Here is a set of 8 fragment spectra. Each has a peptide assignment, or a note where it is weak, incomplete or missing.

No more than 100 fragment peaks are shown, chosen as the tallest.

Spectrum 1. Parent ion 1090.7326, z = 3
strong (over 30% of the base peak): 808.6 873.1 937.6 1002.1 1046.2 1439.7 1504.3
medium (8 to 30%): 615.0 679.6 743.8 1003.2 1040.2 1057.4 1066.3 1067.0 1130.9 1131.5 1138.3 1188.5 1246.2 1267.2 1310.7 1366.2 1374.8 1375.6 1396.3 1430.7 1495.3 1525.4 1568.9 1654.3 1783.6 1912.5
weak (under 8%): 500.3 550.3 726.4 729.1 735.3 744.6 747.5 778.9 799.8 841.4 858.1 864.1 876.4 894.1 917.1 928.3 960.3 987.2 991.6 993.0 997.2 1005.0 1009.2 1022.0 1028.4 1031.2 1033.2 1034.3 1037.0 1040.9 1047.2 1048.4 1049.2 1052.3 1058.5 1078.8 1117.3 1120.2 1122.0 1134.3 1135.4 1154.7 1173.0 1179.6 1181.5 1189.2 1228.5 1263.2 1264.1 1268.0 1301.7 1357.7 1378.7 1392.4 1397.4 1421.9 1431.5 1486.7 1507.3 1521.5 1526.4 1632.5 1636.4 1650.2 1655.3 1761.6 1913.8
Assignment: unknown
Observed mass: 3269.176 Da

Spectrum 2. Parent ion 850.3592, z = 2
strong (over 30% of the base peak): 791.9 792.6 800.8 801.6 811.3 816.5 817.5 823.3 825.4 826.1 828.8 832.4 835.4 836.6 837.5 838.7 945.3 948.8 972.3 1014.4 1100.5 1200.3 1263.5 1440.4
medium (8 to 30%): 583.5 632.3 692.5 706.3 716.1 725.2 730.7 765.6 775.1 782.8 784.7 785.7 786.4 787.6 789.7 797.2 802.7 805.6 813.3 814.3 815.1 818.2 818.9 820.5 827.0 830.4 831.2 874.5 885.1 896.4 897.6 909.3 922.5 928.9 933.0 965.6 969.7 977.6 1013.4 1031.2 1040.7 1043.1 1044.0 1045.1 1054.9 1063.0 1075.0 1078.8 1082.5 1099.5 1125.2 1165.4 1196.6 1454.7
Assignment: YSSVYGASVS(+79.97)DEDLK - 0.70 / YSSVYGAS(+79.97)VSDEDLK - 0.25
The site of the modification is ambiguous.
Taxon: Mus musculus
Observed mass: 1698.704 Da
Fragment assignments for the first candidate: y6 = 786.4 | y8 = 972.3 | y10 = 1100.5 | y11 = 1263.5 | y11^2 = 632.3 | b11 = 1196.6 | b13 = 1440.4 | y8-H3PO4 = 874.5 | y10-H2O = 1082.5 | y11-H3PO4 = 1165.4 | b9-H2O = 896.4 | parent-H3PO4^2 = 801.6

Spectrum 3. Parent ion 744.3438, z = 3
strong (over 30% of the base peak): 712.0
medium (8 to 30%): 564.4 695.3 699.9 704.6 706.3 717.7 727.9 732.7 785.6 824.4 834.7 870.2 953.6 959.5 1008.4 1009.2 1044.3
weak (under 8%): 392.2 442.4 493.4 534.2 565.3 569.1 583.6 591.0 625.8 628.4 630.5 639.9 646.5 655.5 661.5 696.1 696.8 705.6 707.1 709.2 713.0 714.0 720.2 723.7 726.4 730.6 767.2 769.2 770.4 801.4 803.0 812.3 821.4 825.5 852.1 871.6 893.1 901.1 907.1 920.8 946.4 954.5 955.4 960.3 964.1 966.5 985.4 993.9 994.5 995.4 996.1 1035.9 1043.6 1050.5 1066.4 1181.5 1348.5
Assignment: VT(+79.97)TAC(+57.02)QHRNTGTAGLRLS(+79.97)K - 0.30 / VTT(+79.97)AC(+57.02)QHRNTGTAGLRLS(+79.97)K - 0.25
The site of the modification is ambiguous.
Observed mass: 2230.010 Da
Fragment assignments for the first candidate: y7 = 824.4 | b12^2 = 704.6 | b17^2 = 959.5 | y7-H3PO4 = 726.4 | y10-H3PO4^2 = 493.4 | y12-H3PO4^2 = 628.4 | b9-H3PO4 = 1050.5 | b12-H2O^2 = 695.3 | parent-H3PO4^3 = 712.0 | y7 isotope = 825.5

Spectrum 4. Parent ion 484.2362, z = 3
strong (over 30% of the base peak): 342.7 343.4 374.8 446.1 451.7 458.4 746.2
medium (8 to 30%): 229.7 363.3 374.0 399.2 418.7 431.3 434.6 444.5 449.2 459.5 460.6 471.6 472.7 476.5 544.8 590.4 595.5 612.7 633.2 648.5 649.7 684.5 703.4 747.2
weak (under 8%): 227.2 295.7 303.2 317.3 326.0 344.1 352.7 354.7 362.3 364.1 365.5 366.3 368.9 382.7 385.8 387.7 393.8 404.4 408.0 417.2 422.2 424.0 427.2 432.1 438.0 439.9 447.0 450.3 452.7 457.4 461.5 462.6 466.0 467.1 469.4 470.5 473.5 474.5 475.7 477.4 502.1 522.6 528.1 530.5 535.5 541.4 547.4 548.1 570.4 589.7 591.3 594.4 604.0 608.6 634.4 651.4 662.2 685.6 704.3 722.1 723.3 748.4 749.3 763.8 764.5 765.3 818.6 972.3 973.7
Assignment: KSHS(+79.97)LDLNISEK - 0.50 / KS(+79.97)HSLDLNISEK - 0.45
The site of the modification is ambiguous.
Taxon: Mus musculus
Observed mass: 1449.687 Da
Fragment assignments for the first candidate: y3 = 363.3 | y4 = 476.5 | y5 = 590.4 | y6 = 703.4 | y7 = 818.6 | b5 = 633.2 | b6^2 = 374.8 | b7^2 = 431.3 | b9^2 = 544.8 | y6-H2O^2 = 343.4 | b11-H3PO4^2 = 604.0 | parent-H3PO4^3 = 451.7 | y3 isotope = 364.1 | y4 isotope = 477.4 | y5 isotope = 591.3 | b5 isotope = 634.4 | y6 isotope = 704.3

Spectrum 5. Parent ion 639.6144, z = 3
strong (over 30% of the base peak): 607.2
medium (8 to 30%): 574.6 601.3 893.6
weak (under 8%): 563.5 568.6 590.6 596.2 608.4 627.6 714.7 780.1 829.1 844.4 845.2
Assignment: ASS(+79.97)RASS(+79.97)RPRPDDLEI - 0.15 / AS(+79.97)SRASS(+79.97)RPRPDDLEI - 0.15 / ASS(+79.97)RAS(+79.97)SRPRPDDLEI - 0.15 / ASSRAS(+79.97)S(+79.97)RPRPDDLEI - 0.15
The site of the modification is ambiguous.
Observed mass: 1915.821 Da
Fragment assignments for the first candidate: b15^2 = 893.6 | b15^3 = 596.2 | b15-H3PO4^2 = 844.4 | b15-H3PO4^3 = 563.5 | parent-H3PO4^3 = 607.2

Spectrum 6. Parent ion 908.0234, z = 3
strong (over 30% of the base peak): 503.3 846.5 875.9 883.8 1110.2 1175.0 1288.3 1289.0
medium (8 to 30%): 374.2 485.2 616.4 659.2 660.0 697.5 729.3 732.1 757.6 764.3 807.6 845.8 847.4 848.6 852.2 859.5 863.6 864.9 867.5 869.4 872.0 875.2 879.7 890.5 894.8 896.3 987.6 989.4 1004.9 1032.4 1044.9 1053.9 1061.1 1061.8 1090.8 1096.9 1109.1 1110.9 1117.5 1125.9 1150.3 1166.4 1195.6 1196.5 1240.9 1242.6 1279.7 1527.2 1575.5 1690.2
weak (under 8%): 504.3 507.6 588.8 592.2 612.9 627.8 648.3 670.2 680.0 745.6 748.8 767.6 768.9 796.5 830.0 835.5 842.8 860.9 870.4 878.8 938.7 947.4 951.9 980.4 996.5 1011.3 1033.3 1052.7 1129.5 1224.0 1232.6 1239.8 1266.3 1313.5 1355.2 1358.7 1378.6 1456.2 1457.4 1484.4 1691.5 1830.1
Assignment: SS(+79.97)S(+79.97)QDSLDESMEAYWTELENIK - 0.20 / S(+79.97)SS(+79.97)QDSLDESMEAYWTELENIK - 0.15 / S(+79.97)S(+79.97)SQDSLDESMEAYWTELENIK - 0.15 / SSS(+79.97)QDS(+79.97)LDESMEAYWTELENIK - 0.15
The site of the modification is ambiguous.
Observed mass: 2721.048 Da
Fragment assignments for the first candidate: y3 = 374.2 | y4 = 503.3 | y5 = 616.4 | y7 = 846.5 | y8 = 1032.4 | y9 = 1195.6 | y13^2 = 807.6 | y14^2 = 872.0 | b9 = 1109.1 | b14^2 = 845.8 | b15^2 = 938.7 | b16^2 = 989.4 | b17^2 = 1053.9 | b18^2 = 1110.2 | b19^2 = 1175.0 | b21^2 = 1288.3 | y4-H2O = 485.2 | y11-NH3 = 1378.6 | b9-H3PO4 = 1011.3 | b12-H3PO4^2 = 680.0 | b17-H3PO4^2 = 1004.9 | b17-H2O^2 = 1044.9 | b18-H3PO4^2 = 1061.8 | b19-H3PO4^2 = 1125.9 | b21-H3PO4^2 = 1239.8 | b21-H2O^2 = 1279.7 | b13^2 or y12^2 = 764.3 | y4 isotope = 504.3 | y7 isotope = 847.4 | y8 isotope = 1033.3 | y9 isotope = 1196.5

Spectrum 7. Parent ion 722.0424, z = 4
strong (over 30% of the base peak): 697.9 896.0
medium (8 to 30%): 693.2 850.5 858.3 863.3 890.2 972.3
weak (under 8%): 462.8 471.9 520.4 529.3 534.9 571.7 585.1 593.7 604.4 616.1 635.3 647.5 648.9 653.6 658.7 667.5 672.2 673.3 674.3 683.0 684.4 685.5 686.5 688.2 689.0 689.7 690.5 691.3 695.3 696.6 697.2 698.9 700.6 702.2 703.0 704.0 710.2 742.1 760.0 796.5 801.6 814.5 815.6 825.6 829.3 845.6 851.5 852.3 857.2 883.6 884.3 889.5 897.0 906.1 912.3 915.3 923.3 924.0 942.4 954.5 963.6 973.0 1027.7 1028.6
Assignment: SLLSHEFQDETDTEEETLYS(+79.97)S(+79.97)KH - 0.20 / SLLSHEFQDET(+79.97)DT(+79.97)EEETLYSSKH - 0.10 / SLLSHEFQDET(+79.97)DTEEET(+79.97)LYSSKH - 0.10 / SLLSHEFQDET(+79.97)DTEEETLYSS(+79.97)KH - 0.05
The site of the modification is ambiguous.
Observed mass: 2884.140 Da
Fragment assignments for the first candidate: y13^2 = 850.5 | y15^2 = 972.3 | y20^3 = 858.3 | y21^3 = 896.0 | b6 = 667.5 | b7 = 814.5 | b8 = 942.4 | y13-H3PO4^2 = 801.6 | y15-H3PO4^2 = 923.3 | y21-H3PO4^3 = 863.3 | parent-H3PO4^4 = 697.9 | b7 isotope = 815.6

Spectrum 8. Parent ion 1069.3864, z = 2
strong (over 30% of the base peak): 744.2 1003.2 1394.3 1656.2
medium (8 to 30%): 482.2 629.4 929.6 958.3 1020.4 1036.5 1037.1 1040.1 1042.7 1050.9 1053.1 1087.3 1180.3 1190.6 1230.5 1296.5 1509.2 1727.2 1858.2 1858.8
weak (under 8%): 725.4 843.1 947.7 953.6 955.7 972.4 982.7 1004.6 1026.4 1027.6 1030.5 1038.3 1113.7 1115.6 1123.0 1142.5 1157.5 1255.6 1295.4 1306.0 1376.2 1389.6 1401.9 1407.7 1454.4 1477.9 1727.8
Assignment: Y(+79.97)FAESDEEEDVDFAMFN - 0.55 / YFAES(+79.97)DEEEDVDFAMFN - 0.45
The site of the modification is ambiguous.
Taxon: Mus musculus
Observed mass: 2136.758 Da
Fragment assignments for the first candidate: y4 = 482.2 | y5 = 629.4 | y6 = 744.2 | y7 = 843.1 | y8 = 958.3 | y9 = 1087.3 | b8 = 1050.9 | b9 = 1180.3 | b10 = 1295.4 | b11 = 1394.3 | b12 = 1509.2 | b13 = 1656.2 | b14 = 1727.2 | b15 = 1858.8 | b11-H2O = 1376.2

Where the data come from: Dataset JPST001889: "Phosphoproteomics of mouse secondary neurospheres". The sample is from Mus musculus. Proteins were subjected to digestion with trypsin. MS instrument: LTQ Orbitrap. Expect fragment mass errors of up to 0.5 m/z.